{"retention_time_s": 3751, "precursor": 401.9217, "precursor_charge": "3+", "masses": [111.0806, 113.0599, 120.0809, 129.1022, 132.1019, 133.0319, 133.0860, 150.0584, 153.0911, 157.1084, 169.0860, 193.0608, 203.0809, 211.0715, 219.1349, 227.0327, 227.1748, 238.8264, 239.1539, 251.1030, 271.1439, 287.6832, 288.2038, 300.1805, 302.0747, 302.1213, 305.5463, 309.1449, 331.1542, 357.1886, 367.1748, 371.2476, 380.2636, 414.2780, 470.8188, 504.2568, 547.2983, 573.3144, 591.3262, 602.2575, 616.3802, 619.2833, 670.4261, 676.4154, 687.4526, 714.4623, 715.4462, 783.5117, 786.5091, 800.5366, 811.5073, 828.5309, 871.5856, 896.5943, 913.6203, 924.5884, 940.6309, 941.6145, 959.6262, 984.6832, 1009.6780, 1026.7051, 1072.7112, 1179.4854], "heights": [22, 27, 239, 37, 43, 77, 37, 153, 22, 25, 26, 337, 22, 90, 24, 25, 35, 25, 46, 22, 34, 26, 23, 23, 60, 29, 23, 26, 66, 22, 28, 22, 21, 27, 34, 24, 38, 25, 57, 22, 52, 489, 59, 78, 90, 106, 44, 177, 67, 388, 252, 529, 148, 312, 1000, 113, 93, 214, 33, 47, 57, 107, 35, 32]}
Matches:
  RRFRVLILM	very high
Modified residues: none | Chemical formula: C55H98N18O10S | Theoretical neutral mass: 1202.7434 Da | Precursor error: -0.1 ppm | Backbone bonds with an ion: 6 of 8 | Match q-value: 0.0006 | Protein: Extracellular serine/threonine protein kinase FAM20C (FAM20C, Q8IXL6) | Species: Homo sapiens | Order taken from the database: F3-R4
Explained peaks: 913.62 is a(7), 828.53 is b(6), 800.54 is a(6), 811.51 is b(6)-NH3, 120.08 is immonium F, 941.61 is b(7), 150.06 is y(1), 924.59 is b(7)-NH3, 687.45 is a(5), 616.38 is b(4), 715.45 is b(5), 157.11 is b(2) 2+, 300.18 is b(4)-NH3 2+

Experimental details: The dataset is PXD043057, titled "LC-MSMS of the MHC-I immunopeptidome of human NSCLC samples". Sample species: Homo sapiens. Sample details: material: lung tumor tissue; clinical group: non-small cell lung carcinoma; extract: MHC class I immunoprecipitation (W6/32), eluted peptides. The peptides under study were measured in the absence of a protease digestion step. The instrument in this experiment was orbitrap.